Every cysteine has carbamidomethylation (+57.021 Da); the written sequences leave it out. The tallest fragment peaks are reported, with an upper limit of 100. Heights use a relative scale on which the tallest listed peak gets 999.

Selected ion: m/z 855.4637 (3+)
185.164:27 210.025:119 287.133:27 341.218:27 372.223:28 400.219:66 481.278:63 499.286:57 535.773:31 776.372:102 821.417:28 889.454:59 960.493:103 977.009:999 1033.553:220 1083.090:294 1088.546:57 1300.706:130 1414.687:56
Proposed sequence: TAGGIVLPGSAAEKPN[+0.9840]RGEVVAVGTGR (0.45)
Precursor neutral mass: 2563.369 Da
Peak identities: y20^2+ = 977.009; y21^2+ = 1033.553; y22^2+ = 1083.090; b4 = 287.133; b5 = 400.219; b6 = 499.286; b6-H2O = 481.278; a5 = 372.223

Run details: The origin of the sample is Pseudomonas putida KT2440. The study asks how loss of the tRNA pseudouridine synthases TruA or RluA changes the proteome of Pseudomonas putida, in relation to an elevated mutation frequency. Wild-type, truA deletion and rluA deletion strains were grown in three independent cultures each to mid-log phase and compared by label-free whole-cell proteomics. Experimental condition: strain: PaW85 (KT2440 isogenic); material: whole cells; genotype: wild type; medium: M9 glucose + casamino acids; time: mid-log phase. The protease used was trypsin. Note that the instrument was LTQ Orbitrap XL.